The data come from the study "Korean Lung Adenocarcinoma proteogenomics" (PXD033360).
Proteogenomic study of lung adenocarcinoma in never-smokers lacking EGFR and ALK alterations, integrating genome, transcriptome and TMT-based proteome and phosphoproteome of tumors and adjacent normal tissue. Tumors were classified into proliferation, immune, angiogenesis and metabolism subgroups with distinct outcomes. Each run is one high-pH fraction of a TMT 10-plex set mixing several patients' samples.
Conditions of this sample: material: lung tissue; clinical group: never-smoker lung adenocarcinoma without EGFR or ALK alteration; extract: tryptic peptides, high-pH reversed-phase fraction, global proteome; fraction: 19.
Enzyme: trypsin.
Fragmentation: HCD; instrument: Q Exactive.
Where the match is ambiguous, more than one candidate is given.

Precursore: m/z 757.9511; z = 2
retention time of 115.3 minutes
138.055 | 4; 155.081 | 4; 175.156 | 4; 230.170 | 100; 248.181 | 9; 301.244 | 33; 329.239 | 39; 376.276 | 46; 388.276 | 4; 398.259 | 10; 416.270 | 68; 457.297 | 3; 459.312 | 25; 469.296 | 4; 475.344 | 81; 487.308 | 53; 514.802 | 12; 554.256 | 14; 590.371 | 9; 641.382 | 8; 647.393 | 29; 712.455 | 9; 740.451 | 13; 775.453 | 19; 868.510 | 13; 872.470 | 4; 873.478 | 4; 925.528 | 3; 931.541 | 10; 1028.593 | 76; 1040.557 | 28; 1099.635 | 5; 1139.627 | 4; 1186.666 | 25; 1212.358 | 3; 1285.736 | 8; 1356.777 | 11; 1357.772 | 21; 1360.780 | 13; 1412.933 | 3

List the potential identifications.
(+229.16)-VSAPGVQGDVK(+229.16)
Confidence in the match: 0.99
Close rivals: -

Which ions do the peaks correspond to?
[(155.081, "int PG"), (230.170, "whole tag"), (301.244, "a1"), (329.239, "b1"), (376.276, "y1"), (388.276, "a2"), (398.259, "b2-18"), (416.270, "b2"), (459.312, "a3"), (469.296, "b3-18"), (475.344, "y2"), (487.308, "b3"), (514.802, "y8^2"), (554.256, "int PGVQGD"), (590.371, "y3"), (641.382, "b5"), (647.393, "y4"), (712.455, "a6"), (740.451, "b6"), (775.453, "y5"), (868.510, "b7"), (925.528, "b8"), (931.541, "y7"), (1028.593, "y8"), (1040.557, "b9"), (1099.635, "y9"), (1139.627, "b10"), (1186.666, "y10")]

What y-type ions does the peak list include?
y1, y2, y3, y4, y5, y7, y8, y9 and y10.